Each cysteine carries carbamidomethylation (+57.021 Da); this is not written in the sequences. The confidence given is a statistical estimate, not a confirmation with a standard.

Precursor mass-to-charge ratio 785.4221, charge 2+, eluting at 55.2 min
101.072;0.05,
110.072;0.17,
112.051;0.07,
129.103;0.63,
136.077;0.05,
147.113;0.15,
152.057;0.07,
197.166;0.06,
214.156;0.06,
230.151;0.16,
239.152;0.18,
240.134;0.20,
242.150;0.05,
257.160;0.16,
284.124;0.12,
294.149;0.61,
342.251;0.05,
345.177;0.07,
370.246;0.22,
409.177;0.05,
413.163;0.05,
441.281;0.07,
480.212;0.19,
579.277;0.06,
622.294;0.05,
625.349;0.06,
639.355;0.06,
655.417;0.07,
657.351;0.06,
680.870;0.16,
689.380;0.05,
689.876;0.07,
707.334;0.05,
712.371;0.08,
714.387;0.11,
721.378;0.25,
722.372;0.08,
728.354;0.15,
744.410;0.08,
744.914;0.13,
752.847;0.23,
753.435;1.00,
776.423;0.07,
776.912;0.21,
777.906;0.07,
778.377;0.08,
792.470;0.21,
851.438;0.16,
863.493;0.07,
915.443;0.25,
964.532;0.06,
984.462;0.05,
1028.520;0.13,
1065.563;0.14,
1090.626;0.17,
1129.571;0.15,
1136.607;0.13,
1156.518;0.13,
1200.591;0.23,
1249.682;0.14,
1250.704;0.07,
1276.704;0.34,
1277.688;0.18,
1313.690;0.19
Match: KQIATLHAQVADM[Oxidation]K
Chance of being right: 99%
Modified residues: oxidation on M13 | Formula: C67H116N20O21S | Monoisotopic mass: 1568.8345 Da | Precursor error: -3.1 ppm | Cleavages seen: 13 of 13 | Protein match: Myosin-9 (MYH9, P35579) | Neutral mass: 1568.830 Da | Order not shown by the fragments: none
Peaks accounted for: 129.103 is y1-18; 294.149 is y2; 1276.704 is b12; 915.443 is y8; 721.378 is y13(2+); 1200.591 is y11; 370.246 is b3; 776.912 is prec-17(2+); 792.470 is b7; 240.134 is b2-17; 480.212 is y4; 1313.690 is y12; 239.152 is b2-18; 110.072 is H immonium; 1090.626 is b10; 851.438 is y8-64; 230.151 is y2-64; 257.160 is b2; 147.113 is y1; 1129.571 is y10; 1249.682 is y12-64; 1065.563 is y10-64; 1136.607 is y11-64; 1028.520 is y9; 778.377 is y7; 712.371 is b13(2+); 776.423 is prec-18(2+); 863.493 is b8; 655.417 is b6; 345.177 is y3-64; 689.876 is y13-64(2+) isotope; 441.281 is b4; 579.277 is y5; 214.156 is internal-QI-28; 657.351 is y12(2+); 625.349 is y12-64(2+); 242.150 is internal-QI; 342.251 is a3; 409.177 is y3; 101.072 is Q immonium; 707.334 is y6; 689.380 is y13-64(2+)

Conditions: The sample was sourced from Homo sapiens. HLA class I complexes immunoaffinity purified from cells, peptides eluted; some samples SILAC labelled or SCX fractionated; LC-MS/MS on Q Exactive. The sample: material: cells; extract: HLA class I bound peptides (immunoprecipitation); fraction: SCX fraction 3. Fragmentation | HCD.